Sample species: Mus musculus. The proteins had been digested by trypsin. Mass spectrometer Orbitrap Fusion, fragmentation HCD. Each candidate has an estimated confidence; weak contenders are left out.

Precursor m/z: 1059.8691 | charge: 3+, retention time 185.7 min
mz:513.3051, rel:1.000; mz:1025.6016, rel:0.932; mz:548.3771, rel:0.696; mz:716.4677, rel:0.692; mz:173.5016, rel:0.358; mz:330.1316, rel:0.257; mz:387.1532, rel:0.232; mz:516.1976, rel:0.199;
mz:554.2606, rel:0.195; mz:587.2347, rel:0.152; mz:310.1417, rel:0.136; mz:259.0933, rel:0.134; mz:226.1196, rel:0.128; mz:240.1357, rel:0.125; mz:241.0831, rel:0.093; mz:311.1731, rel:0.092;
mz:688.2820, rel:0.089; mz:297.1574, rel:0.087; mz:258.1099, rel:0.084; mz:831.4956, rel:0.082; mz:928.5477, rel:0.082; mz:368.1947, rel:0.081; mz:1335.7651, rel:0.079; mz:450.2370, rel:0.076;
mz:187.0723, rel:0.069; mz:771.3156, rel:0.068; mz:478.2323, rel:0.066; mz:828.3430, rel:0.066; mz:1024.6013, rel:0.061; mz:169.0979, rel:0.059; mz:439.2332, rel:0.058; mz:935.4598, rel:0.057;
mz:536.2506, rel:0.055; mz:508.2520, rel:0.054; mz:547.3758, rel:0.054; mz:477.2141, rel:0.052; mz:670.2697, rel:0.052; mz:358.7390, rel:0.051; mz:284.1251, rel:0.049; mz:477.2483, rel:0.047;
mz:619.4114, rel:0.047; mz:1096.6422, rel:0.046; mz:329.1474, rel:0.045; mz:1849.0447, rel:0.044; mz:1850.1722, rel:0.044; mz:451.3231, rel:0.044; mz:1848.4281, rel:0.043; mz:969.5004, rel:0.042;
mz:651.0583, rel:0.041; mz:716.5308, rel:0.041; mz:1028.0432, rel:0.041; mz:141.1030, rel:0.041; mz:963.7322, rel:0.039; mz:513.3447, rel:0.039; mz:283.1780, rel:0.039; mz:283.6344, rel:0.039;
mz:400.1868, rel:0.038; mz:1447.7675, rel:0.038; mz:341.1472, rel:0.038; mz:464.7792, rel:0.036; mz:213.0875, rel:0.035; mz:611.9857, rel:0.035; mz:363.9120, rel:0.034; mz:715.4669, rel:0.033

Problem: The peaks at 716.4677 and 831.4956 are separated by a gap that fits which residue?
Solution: That is a gap of 115.0279, so it matches aspartate (D) (residue mass 115.0269).

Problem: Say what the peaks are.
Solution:
m/z 141.1030: int. AP-CO
m/z 169.0979: int. AP
m/z 187.0723: int. GE
m/z 213.0875: int. PD
m/z 226.1196: int. PQ
m/z 240.1357: int. APA
m/z 241.0831: b2-H2O
m/z 258.1099: int. EAG
m/z 259.0933: b2
m/z 284.1251: int. DAP
m/z 297.1574: int. PQA
m/z 310.1417: int. PPD
m/z 311.1731: int. APAA
m/z 329.1474: int. AGEA
m/z 330.1316: b3
m/z 358.7390: y4²⁺
m/z 368.1947: int. PQAA
m/z 387.1532: b4
m/z 439.2332: int. PQAAA
m/z 451.3231: y1
m/z 464.7792: y6²⁺
m/z 478.2323: int. PPDPA
m/z 513.3051: y7²⁺
m/z 516.1976: b5
m/z 548.3771: y2
m/z 554.2606: int. PQAAAD
m/z 587.2347: b6
m/z 619.4114: y3
m/z 670.2697: b7-H2O
m/z 688.2820: b7
m/z 716.4677: y4
m/z 771.3156: b8-H2O
m/z 828.3430: b9-H2O
m/z 831.4956: y5
m/z 928.5477: y6
m/z 1025.6016: y7
m/z 1096.6422: y8
m/z 1335.7651: y11

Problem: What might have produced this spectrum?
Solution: [Acetyl]-SEAGEATTGGTTLPQAAADAPAAAPPDPAPK[TMTpro]
Certainty: firm

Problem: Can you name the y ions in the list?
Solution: y1, y2, y3, y4, y5, y6, y7, y8 and y11.